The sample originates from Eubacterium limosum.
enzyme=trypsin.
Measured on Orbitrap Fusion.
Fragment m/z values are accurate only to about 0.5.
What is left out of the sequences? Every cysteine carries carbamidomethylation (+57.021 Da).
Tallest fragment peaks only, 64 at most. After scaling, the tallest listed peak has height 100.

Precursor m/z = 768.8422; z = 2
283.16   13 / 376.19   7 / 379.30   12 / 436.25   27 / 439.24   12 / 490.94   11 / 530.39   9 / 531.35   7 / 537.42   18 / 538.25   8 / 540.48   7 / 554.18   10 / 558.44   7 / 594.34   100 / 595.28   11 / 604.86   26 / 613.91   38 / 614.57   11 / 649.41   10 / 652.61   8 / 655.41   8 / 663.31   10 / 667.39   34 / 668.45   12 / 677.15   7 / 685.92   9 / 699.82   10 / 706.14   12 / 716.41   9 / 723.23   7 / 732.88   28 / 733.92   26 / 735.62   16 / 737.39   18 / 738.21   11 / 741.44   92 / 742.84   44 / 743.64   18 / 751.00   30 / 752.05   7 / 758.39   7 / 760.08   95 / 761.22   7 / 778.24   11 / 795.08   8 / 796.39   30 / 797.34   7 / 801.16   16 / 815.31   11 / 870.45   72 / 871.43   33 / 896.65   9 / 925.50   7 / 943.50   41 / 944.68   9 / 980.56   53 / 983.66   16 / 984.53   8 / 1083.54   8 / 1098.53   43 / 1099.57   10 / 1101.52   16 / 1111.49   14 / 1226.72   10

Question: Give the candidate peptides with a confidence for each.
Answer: FYQDLEFGTGGM(ox)R (0.99)

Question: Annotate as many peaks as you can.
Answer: 379.30 y3+, 436.25 y4+, 594.34 y6+, 741.44 y7+, 870.45 y8+, 983.66 y9+, 1098.53 y10+, 1226.72 y11+, 613.91 y11++, 439.24 b3+, 554.18 b4+, 667.39 b5+, 796.39 b6+, 943.50 b7+, 1101.52 b9+, 649.41 b5-H2O+, 925.50 b7-H2O+, 1083.54 b9-H2O+, 283.16 a2+, 537.42 y5+ or b4-NH3+, 760.08 parent-H2O++, 595.28 y6+ iso1, 668.45 b5+ iso1, 797.34 b6+ iso1, 871.43 y8+ iso1, 944.68 b7+ iso1, 984.53 y9+ iso1, 1099.57 y10+ iso1

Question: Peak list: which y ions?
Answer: y3, y4, y6, y7, y8, y9, y10 and y11.

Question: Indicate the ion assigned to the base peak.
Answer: m/z 594.34 represents y6+, namely the last 6 residues (GTGGMR), charge 1+.

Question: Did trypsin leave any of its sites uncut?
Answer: No missed sites.